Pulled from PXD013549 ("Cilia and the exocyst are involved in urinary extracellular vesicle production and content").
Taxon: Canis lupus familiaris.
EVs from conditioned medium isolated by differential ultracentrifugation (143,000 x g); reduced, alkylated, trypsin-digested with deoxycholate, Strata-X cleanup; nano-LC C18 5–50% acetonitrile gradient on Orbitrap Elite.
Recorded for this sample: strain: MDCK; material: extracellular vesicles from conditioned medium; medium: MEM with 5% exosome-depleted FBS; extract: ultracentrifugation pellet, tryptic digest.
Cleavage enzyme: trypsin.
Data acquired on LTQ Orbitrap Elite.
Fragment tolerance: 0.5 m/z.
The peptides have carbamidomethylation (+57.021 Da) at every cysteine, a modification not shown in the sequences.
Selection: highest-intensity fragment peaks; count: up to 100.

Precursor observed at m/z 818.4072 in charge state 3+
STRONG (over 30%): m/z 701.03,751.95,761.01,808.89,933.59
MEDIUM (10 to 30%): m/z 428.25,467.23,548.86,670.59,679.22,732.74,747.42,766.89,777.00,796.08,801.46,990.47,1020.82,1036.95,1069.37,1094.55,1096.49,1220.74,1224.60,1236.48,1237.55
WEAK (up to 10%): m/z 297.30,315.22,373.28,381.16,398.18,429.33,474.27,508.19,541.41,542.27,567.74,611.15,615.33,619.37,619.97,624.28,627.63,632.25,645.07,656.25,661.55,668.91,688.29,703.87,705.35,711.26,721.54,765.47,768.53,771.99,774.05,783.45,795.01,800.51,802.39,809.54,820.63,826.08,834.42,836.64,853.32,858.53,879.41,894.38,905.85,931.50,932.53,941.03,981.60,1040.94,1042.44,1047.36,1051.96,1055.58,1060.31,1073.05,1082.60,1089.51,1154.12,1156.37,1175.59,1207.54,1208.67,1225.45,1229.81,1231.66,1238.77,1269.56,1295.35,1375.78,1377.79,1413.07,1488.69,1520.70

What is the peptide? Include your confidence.
DVTGTPKDPGNFQYPAEAALAYK
Confidence in the match: 0.99

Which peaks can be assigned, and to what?
b4 373.28
y3 381.16
y9^2 467.23
b5 474.27
y10^2 548.86
b12^2 615.33
y6-NH3 619.37
b13-H2O^2 670.59
b13^2 679.22
y7-H2O or y21^3 747.42
b14-H2O^2 751.95
b14^2 761.01
y7 765.47
y14^2 771.99
b15^2 808.89
y15^2 820.63
b9-NH3 894.38
y9 933.59
y18^2 990.47
b20^2 1036.95
y19^2 1040.94
y20^2 1069.37
b11 1082.60
y10 1096.49
b22^2 1154.12
y11-NH3 1207.54
y11 1224.60
y11 M+1 1225.45
b14 1520.70

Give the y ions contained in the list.
y3, y7, y9, y10, y11, y14, y15, y18, y19 and y20.

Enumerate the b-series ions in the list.
b4, b5, b11, b12, b13, b14, b15, b20 and b22.